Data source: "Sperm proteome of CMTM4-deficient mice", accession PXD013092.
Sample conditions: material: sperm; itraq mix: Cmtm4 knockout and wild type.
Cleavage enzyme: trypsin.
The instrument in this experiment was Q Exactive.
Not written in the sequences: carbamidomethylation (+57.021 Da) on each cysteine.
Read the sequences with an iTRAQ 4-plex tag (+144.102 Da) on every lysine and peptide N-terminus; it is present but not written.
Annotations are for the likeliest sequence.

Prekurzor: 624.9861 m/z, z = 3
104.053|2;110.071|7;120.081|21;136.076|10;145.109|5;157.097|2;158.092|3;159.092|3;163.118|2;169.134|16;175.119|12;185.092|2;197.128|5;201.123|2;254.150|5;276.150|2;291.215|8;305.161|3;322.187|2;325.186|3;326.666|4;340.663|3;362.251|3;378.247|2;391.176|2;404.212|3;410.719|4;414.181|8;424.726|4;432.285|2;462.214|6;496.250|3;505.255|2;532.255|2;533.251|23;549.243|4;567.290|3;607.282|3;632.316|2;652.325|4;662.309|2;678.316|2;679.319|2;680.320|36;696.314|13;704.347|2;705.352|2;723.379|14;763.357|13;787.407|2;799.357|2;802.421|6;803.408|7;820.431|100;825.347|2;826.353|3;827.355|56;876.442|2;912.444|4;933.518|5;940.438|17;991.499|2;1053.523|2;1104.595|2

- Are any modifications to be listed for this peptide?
  Yes. Reportable: oxidation on M5.

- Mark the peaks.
  y8	820.431
b5	827.355
b4	680.320
b3	533.251
Imm-F	120.081
b6	940.438
internal PV-CO	169.134
y7	723.379
b5-CH4SO	763.357
y1	175.119
y8-NH3	803.408
y8-H2O	802.421
cleaved tag	145.109
internal PVG	254.150
y9	933.518
internal PV	197.128
a4	652.325
a6	912.444
y8++	410.719
y2-NH3	305.161
b2	404.212
y4	496.250
internal PVGA	325.186
y1-NH3	158.092
y5	567.290
y6-NH3	607.282
b6-CH4SO	876.442
y2	322.187
b1	276.150
Imm-M	104.053
internal VG	157.097
a5	799.357
a3	505.255
b4-H2O	662.309
b7	1053.523

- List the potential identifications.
  MQEFM[+15.9949]ILPVGASSFR
ID confidence: almost certain

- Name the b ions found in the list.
  b1, b2, b3, b4, b5, b6 and b7.